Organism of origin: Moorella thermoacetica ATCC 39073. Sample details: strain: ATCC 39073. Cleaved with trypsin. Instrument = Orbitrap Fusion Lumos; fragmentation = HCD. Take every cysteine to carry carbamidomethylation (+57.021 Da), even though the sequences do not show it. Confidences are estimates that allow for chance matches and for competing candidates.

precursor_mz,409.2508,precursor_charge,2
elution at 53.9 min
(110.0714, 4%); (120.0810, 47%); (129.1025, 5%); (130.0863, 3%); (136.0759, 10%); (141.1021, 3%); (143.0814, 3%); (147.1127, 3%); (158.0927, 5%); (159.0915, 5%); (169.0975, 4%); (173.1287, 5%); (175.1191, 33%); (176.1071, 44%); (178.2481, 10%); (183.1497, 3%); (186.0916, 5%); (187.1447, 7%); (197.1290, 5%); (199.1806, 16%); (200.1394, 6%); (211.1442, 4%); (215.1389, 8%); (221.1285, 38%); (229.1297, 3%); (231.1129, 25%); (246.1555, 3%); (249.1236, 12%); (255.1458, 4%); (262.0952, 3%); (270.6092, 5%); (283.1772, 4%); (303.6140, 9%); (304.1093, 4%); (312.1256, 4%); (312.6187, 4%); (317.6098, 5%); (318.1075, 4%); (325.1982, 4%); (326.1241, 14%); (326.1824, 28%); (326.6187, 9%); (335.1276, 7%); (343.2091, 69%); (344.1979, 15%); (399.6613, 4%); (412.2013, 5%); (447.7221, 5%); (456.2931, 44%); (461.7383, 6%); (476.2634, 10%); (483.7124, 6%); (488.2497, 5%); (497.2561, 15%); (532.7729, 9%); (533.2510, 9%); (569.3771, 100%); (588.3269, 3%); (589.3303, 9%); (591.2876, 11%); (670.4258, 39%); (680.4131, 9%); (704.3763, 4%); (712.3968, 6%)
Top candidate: FTLIPAR
Confidence in the match: 0.99
Modified residues: none | Precursor mass error: +1.6 ppm | Matched intensity: 62% | Observed mass: 816.487 Da | Order taken from the database: none
Identified fragments:
(110.0714, 4%) [?]; (120.0810, 47%) [imm F]; (129.1025, 5%) [?]; (130.0863, 3%) [?]; (136.0759, 10%) [?]; (141.1021, 3%) [int(PA-CO)]; (143.0814, 3%) [?]; (147.1127, 3%) [?]; (158.0927, 5%) [y1-NH3]; (159.0915, 5%) [?]; (169.0975, 4%) [int(PA)]; (173.1287, 5%) [?]; (175.1191, 33%) [y1]; (176.1071, 44%) [?]; (178.2481, 10%) [?]; (183.1497, 3%) [int(IP-CO)]; (186.0916, 5%) [?]; (187.1447, 7%) [int(TL-CO)]; (197.1290, 5%) [int(TL-H2O)]; (199.1806, 16%) [?]; (200.1394, 6%) [?]; (211.1442, 4%) [int(IP)]; (215.1389, 8%) [int(TL)]; (221.1285, 38%) [a2]; (229.1297, 3%) [y2-NH3]; (231.1129, 25%) [b2-H2O]; (246.1555, 3%) [y2]; (249.1236, 12%) [b2]; (255.1458, 4%) [?]; (262.0952, 3%) [?]; (270.6092, 5%) [?]; (283.1772, 4%) [?]; (303.6140, 9%) [?]; (304.1093, 4%) [?]; (312.1256, 4%) [?]; (312.6187, 4%) [?]; (317.6098, 5%) [?]; (318.1075, 4%) [?]; (325.1982, 4%) [y3-H2O]; (326.1241, 14%) [?]; (326.1824, 28%) [y3-NH3]; (326.6187, 9%) [?]; (335.1276, 7%) [?]; (343.2091, 69%) [y3]; (344.1979, 15%) [b3-H2O]; (399.6613, 4%) [?]; (412.2013, 5%) [?]; (447.7221, 5%) [?]; (456.2931, 44%) [y4]; (461.7383, 6%) [?]; (476.2634, 10%) [?]; (483.7124, 6%) [?]; (488.2497, 5%) [?]; (497.2561, 15%) [?]; (532.7729, 9%) [?]; (533.2510, 9%) [?]; (569.3771, 100%) [y5]; (588.3269, 3%) [?]; (589.3303, 9%) [?]; (591.2876, 11%) [?]; (670.4258, 39%) [y6]; (680.4131, 9%) [?]; (704.3763, 4%) [?]; (712.3968, 6%) [?]